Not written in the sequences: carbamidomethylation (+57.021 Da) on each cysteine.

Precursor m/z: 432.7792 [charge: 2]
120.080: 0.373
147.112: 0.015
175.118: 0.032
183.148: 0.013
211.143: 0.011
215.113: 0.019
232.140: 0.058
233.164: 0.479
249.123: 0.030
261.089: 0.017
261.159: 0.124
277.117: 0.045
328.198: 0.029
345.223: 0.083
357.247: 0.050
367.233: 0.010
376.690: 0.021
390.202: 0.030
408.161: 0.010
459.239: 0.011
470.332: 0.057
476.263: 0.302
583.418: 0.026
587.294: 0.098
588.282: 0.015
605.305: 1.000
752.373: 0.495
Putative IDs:
#1 (-18.01)-EAVILPIK, 0.40
Neutral mass: 863.544 Da
Marked peaks: 147.112 y1, 357.247 y3, 470.332 y4, 583.418 y5

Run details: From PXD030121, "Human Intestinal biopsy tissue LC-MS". Sample: Homo sapiens. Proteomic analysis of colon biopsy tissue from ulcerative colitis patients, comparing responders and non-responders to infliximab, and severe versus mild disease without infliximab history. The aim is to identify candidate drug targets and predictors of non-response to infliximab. Sample conditions: material: colon biopsy tissue; clinical group: severe ulcerative colitis; treatment: none (no infliximab history). The enzyme used for digestion was trypsin. MS2 spectra: HCD, acquired on Orbitrap Exploris 480.